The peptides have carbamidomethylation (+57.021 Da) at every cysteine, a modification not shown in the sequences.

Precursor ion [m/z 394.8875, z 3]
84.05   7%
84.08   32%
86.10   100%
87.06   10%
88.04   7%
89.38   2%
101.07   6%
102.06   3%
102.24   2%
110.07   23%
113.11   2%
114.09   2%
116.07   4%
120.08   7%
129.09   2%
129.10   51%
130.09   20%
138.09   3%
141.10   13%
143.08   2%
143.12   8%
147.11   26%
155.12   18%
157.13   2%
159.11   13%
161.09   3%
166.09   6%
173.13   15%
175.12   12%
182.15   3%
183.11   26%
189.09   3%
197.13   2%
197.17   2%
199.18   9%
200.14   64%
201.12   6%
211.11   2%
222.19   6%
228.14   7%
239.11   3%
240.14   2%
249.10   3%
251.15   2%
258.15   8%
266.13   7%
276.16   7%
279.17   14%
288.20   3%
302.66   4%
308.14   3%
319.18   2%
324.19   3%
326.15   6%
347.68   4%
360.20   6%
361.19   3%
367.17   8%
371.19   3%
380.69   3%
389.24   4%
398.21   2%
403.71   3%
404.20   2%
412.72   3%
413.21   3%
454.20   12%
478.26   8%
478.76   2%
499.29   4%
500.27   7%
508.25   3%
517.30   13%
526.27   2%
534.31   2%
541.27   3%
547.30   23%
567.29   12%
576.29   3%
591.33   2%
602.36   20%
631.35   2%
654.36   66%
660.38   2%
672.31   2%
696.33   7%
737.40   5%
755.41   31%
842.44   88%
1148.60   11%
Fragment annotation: 84.05 imm(E-H2O), 84.08 imm(K-NH3), 86.10 imm(L/I), 87.06 a1, 101.07 imm(Q), 102.06 imm(E), 110.07 imm(H), 129.10 y1-H2O, 130.09 y1-NH3, 147.11 y1, 161.09 internal ST-CO, 173.13 internal IS-CO, 183.11 internal IS-H2O, 189.09 internal ST, 200.14 a2, 201.12 internal IS, 211.11 b2-NH3, 228.14 b2, 239.11 internal TH, 258.15 y2-H2O, 266.13 internal HQ, 276.16 y2, 308.14 internal STH-H2O, 319.18 y8+++, 324.19 b3-NH3, 326.15 internal STH, 367.17 internal THQ, 371.19 internal QLE, 389.24 y3, 412.72 y7-H2O++, 413.21 y7-NH3++, 454.20 internal STHQ, 478.26 y8++, 499.29 y4-H2O, 500.27 y4-NH3, 508.25 internal HQLE, 517.30 y4, 654.36 y5, 737.40 y6-H2O, 755.41 y6, 842.44 y7
Suggested sequence: NLISTHQLEK
Confidence: secure
Mods: none; Elemental formula: C51H87N15O17; Intensity explained: 72%; Protein match: 2-oxoglutarate reductase (BJF96_g5875, A0A2J8F126); Residues: 267-276; Neutral mass: 1181.641 Da

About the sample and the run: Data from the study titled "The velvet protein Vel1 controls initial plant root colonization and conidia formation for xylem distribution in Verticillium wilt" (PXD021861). Sample organism: Verticillium dahliae JR2. Experimental condition: strain: JR2; material: mycelium; medium: potato dextrose medium; time: 72 h growth; extract: GFP-Trap affinity pull-down. The protease used was trypsin. The mass spectrometer used for acquisition was Q Exactive HF. Fragment peaks have been charge-reduced to 1+ wherever their charge could be determined.